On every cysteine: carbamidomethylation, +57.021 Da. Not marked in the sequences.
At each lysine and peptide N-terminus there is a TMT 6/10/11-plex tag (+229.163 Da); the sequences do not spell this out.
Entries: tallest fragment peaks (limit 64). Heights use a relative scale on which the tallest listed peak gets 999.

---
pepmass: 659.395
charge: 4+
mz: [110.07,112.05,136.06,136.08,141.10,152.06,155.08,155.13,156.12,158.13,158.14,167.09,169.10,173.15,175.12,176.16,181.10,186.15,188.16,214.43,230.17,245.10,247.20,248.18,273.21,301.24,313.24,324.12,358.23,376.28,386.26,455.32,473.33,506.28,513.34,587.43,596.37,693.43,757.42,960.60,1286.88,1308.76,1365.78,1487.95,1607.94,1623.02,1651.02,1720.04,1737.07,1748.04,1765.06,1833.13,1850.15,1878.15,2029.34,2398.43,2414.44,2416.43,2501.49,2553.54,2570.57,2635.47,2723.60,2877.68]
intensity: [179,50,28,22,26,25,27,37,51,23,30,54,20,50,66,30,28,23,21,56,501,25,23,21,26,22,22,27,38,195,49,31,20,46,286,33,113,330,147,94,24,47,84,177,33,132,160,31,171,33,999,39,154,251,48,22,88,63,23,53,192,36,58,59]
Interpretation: KAASLKSNYNLPM[+15.9949]HK
Match confidence: confident, 99%
PTMs: oxidation on M13
Theoretical neutral mass: 2633.5499 Da
Share of listed intensity explained: 67%
Backbone bonds with an ion: 8 of 14
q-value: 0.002
From protein: Large ribosomal subunit protein uL4 (RPL4, P36578)
Residues: 269-283
Taxon: Homo sapiens
Order not shown by the fragments: A2-K6, S7-N8, P12-M13
Assignments: y1 376.28, y2 513.34, y4 757.42, b1 587.43, b6 1286.88, b8 1487.95, b9 1651.02, b10 1765.06, b11 1878.15, y3-CH4SO 596.37, y4-CH4SO 693.43, b10-NH3 1748.04, a9 1623.02, a10 1737.07, a11 1850.15, internal PM[+15.9949] 245.10, imm H 110.07, imm Y 136.08, tag ion 230.17

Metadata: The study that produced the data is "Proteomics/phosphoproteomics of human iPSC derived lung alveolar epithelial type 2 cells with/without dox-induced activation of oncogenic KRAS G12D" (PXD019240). Sample organism: Homo sapiens. Sample conditions: strain: iPSC line with NKX2-1 GFP and SFTPC tdTomato reporters; material: iPSC-derived alveolar epithelial type 2 cells; genotype: doxycycline-inducible KRAS G12D in AAVS1; extract: phosphopeptide enrichment; tmt mix: doxycycline vs vehicle. Protease used: trypsin. Instrument used: Q Exactive HF-X. Where isotope peaks gave a fragment's charge, it was converted to its singly charged m/z.